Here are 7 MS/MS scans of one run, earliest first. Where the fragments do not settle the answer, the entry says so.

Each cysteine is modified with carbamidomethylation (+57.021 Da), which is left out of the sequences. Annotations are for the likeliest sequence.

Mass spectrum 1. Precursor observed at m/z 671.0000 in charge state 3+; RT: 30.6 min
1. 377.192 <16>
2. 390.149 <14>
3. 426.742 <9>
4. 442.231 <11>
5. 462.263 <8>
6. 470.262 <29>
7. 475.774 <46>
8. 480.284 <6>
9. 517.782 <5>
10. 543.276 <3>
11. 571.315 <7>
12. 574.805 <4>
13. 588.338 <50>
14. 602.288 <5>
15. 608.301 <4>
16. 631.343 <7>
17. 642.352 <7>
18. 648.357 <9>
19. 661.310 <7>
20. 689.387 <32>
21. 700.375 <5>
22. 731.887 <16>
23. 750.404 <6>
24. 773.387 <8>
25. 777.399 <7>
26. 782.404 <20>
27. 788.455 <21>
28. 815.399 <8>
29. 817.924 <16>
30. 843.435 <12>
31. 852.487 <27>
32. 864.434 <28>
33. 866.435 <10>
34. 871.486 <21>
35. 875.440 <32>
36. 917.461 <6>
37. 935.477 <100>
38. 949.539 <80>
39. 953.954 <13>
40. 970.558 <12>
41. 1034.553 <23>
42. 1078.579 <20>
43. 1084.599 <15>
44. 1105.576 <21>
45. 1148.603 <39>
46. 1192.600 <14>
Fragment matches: 935.477 is y8 | 588.338 is y5 | 1148.603 is y10 | 875.440 is y16++ | 689.387 is y6 | 1034.553 is y9 | 788.455 is y7 | 871.486 is y8-CH4SO | 782.404 is y14++ | 731.887 is y13++ | 817.924 is y15++ | 1084.599 is y10-CH4SO | 843.435 is y16-CH4SO++ | 970.558 is y9-CH4SO | 442.231 is internal-PTDK | 866.435 is y16-H2O++ | 631.343 is y11++ | 571.315 is y5-NH3 | 750.404 is y14-CH4SO++ | 917.461 is y8-H2O | 517.782 is y9++ | 574.805 is y10++
Likeliest peptide: NFDATSNLNVM(+15.99)VTPTDKK
Confidence: 99%
Alternatives: none found
Modifications: oxidation on M11
Monoisotopic mass: 2009.9728 Da
Protein: Oxygen-evolving enhancer protein 2-1, chloroplastic (PSBP1, Q42029)
Residues: 129-146
Measured neutral mass: 2009.978 Da

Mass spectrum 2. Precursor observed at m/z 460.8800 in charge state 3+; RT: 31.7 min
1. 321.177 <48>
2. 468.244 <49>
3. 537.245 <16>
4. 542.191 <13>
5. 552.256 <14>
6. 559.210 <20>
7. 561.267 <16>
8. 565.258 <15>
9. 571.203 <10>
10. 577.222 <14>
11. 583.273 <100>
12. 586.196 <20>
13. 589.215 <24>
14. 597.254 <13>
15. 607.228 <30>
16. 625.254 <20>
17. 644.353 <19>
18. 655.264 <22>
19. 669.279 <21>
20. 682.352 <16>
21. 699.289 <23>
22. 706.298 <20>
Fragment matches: 583.273 is y11++ | 468.244 is y4 | 321.177 is y3 | 607.228 is y5 | 589.215 is y5-H2O | 706.298 is y6
Likeliest peptide: SQTSASLVDFSSK and an aluminium ion in place of three protons (+23.958 Da), position not fixed by the fragments
Confidence: 40%
Alternatives: none found
Measured neutral mass: 1379.618 Da

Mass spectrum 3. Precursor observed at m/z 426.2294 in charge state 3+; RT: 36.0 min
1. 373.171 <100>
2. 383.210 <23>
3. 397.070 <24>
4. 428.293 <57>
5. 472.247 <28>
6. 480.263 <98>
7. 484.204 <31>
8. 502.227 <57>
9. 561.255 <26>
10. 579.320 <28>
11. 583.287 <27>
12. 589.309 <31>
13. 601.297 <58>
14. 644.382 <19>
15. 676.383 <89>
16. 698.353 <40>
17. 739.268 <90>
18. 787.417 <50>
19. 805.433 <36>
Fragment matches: 480.263 is y3 | 676.383 is y5 | 601.297 is b5 | 502.227 is internal-D(-18.01)FKE | 787.417 is y6-H2O | 698.353 is b6 | 805.433 is y6 | 589.309 is y9++ | 579.320 is y4 | 472.247 is b4 | 583.287 is b5-H2O | 383.210 is internal-PVW
Likeliest peptide: VD(-18.01)FKEPVWFK
Confidence: 80%
Alternatives: VDFKE(-18.01)PVWFK 5%
Protein: Chlorophyll a-b binding protein 3, chloroplastic (LHCB3, Q9S7M0)
Residues: 122-131
Measured neutral mass: 1275.666 Da

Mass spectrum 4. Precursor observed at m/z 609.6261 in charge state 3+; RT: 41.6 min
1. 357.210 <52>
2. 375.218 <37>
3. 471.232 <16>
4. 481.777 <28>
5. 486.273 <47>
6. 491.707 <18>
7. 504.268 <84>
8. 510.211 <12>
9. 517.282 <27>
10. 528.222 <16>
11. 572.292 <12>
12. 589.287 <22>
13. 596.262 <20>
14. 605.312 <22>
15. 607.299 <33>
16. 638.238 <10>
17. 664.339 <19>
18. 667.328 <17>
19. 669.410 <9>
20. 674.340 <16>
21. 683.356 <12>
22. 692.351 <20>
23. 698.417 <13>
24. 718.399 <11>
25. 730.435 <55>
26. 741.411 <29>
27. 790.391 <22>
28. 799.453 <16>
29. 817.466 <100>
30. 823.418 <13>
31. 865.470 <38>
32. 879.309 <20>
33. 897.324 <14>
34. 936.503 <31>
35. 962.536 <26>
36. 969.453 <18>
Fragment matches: 817.466 is y7 | 504.268 is y4 | 730.435 is y6 | 357.210 is y3-H2O | 607.299 is y11++ | 596.262 is b6-H2O | 692.351 is y13++ | 879.309 is b9-H2O | 799.453 is y7-H2O | 897.324 is b9
Likeliest peptide: AENEGLSDGLSLIEEVK plus an aluminium ion in place of three protons (+23.958 Da), site not determined
Confidence: 40%
Alternatives: none found
Measured neutral mass: 1825.856 Da

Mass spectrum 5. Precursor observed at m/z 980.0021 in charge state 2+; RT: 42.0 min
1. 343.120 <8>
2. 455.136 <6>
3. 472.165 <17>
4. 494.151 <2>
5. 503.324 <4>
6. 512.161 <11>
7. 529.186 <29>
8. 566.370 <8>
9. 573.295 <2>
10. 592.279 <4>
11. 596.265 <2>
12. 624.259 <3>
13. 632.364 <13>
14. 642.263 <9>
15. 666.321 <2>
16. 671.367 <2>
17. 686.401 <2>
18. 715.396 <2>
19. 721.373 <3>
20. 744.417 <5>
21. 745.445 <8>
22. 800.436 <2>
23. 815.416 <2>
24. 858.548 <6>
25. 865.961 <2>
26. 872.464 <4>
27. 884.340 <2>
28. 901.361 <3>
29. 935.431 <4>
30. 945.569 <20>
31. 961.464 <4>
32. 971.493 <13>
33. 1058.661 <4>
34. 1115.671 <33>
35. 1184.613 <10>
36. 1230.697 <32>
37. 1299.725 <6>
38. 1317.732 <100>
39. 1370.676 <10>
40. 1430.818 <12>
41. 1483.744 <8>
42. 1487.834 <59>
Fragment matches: 1317.732 is y12 | 1487.834 is y14 | 1115.671 is y10 | 1230.697 is y11 | 529.186 is b5 | 945.569 is y8 | 472.165 is b4 | 632.364 is y5 | 971.493 is precursor-NH3++ | 1430.818 is y13 | 512.161 is b5-NH3 | 642.263 is b6 | 745.445 is y6 | 343.120 is b3 | 1299.725 is y12-H2O | 455.136 is b4-NH3 | 744.417 is y14++ | 503.324 is y4 | 1058.661 is y9 | 901.361 is b9 | 624.259 is b6-H2O | 865.961 is y16++ | 800.436 is y15-NH3++ | 884.340 is b9-NH3
Likeliest peptide: (+27.99)-AENEGLSDGLSLIEEVKK
Confidence: 85%
Alternatives: none found
Modifications: formylation on the N-terminus
Monoisotopic mass: 1957.9844 Da
Measured neutral mass: 1957.990 Da

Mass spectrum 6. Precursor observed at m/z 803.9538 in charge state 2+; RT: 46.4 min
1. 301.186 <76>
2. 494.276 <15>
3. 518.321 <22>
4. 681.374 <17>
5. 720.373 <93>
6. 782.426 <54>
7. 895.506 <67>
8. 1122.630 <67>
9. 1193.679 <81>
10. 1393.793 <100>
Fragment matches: 1393.793 is y12 | 1193.679 is y10 | 895.506 is y7 | 1122.630 is y9 | 782.426 is y6 | 681.374 is y5
Likeliest peptide: NVSLANLLTYPFVR
Confidence: 90%
Alternatives: none found
Modifications: none
Monoisotopic mass: 1605.8879 Da
Measured neutral mass: 1605.893 Da

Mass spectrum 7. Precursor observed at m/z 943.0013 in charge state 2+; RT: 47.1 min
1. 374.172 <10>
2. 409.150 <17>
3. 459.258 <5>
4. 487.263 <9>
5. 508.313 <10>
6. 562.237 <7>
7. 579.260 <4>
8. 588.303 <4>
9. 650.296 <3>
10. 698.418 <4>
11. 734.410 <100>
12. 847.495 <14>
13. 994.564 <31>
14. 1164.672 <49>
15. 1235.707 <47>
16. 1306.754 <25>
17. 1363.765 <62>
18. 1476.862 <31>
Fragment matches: 734.410 is y6 | 1363.765 is y13 | 1164.672 is y10 | 1235.707 is y11 | 994.564 is y8 | 1476.862 is y14 | 1306.754 is y12 | 409.150 is b3 | 847.495 is y7 | 374.172 is internal-PEF | 508.313 is y4 | 579.260 is b5 | 588.303 is internal-PEFLT | 650.296 is b6
Likeliest peptide: W(+3.99)AM(+15.99)LGAAGIFIPEFLTK
Confidence: 90%
Alternatives: none found
Modifications: oxidation to kynurenine on W1 and oxidation on M3
Monoisotopic mass: 1883.9855 Da
Measured neutral mass: 1883.988 Da

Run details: Source organism: Arabidopsis thaliana. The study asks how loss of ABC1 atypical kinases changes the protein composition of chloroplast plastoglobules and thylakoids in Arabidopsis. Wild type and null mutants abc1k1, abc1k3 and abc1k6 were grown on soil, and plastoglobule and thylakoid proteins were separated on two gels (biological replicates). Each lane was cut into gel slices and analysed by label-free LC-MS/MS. Conditions of this sample: strain: Col-0; time: 2.5 weeks growth; medium: soil, 16 hour photoperiod. Cleavage enzyme: trypsin. Data were collected on Q Exactive.